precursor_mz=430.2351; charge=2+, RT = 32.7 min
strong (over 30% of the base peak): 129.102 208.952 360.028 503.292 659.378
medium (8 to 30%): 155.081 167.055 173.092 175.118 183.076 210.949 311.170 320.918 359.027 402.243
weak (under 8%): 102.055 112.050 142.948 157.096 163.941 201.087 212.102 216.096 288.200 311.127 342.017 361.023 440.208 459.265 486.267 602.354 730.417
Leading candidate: EAGVTNLR (confident)
Monoisotopic mass: 858.4559 Da
Intensity explained: 59%
Cleavages seen: 7 of 7
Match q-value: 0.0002
Source protein: tRNA (guanine-N(7)-)-methyltransferase (trmB, Q9KUR2)
Location: 108-115
Organism: Vibrio cholerae
Peak labels: 102.06: a1 | 129.10: internal GV-CO | 157.10: internal GV | 173.09: a2 | 175.12: y1 | 183.08: b2-H2O | 201.09: b2 | 216.10: internal TN | 288.20: y2 | 402.24: y3 | 440.21: b5-H2O | 486.27: y4-NH3 | 503.29: y4 | 602.35: y5 | 659.38: y6 | 730.42: y7

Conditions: The sample was prepared from Vibrio cholerae O1 biovar El Tor str. N16961. The sample: material: cell lysate immunoprecipitate; genotype: wild type with SPA-tagged vcdP over-expression plasmid; treatment: anti-FLAG pull-down; medium: LB; time: mid-log phase. The digestion used trypsin. Mass spectrometer: Q Exactive Plus. Fragmentation method: HCD.